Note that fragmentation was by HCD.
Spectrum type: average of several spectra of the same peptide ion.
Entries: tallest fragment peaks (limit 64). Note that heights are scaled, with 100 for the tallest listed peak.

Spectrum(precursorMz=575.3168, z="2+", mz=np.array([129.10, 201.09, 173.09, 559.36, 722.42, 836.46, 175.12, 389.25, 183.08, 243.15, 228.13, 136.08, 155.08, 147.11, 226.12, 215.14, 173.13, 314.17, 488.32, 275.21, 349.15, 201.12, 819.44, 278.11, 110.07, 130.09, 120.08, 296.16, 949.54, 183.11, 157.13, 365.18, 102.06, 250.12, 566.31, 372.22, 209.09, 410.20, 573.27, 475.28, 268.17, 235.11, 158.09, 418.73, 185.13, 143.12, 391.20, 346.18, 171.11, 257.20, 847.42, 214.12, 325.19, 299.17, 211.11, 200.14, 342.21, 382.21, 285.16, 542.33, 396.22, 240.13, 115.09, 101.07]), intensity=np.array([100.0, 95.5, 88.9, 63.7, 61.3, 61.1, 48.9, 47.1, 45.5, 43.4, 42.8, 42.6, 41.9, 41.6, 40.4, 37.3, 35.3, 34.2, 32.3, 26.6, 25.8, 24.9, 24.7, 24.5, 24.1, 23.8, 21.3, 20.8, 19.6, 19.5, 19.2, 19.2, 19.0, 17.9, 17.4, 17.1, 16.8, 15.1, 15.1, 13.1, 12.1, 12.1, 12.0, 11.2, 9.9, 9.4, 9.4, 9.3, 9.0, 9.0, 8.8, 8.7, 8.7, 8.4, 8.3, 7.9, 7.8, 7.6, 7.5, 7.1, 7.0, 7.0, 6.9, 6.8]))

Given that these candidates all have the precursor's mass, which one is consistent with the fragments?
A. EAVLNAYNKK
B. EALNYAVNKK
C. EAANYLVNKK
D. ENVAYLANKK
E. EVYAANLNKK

B - EALNYAVNKK.

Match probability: 0.99
Matched peaks: 102.06: a1, 129.10: y1-H2O, 130.09: y1-NH3, 136.08: imm Y, 143.12: int AV-CO, 147.11: y1, 157.13: int AL-CO, 171.11: int AV, 173.09: a2, 183.08: b2-H2O, 185.13: int AL, 200.14: int LN-CO, 201.09: b2, 214.12: int VN, 228.13: int LN, 235.11: int YA, 243.15: int NK, 250.12: int NY-CO, 257.20: y2-H2O, 275.21: y2, 278.11: int NY, 285.16: int AVN, 296.16: b3-H2O, 299.17: int ALN, 314.17: b3, 342.21: int VNK, 349.15: int NYA, 372.22: y3-NH3, 389.25: y3, 391.20: int LNY, 410.20: b4-H2O, 418.73: y7(2+), 475.28: y8(2+), 488.32: y4, 542.33: y5-NH3, 559.36: y5, 566.31: precursor-H2O(2+), 573.27: b5-H2O, 722.42: y6, 819.44: y7-NH3, 836.46: y7, 949.54: y8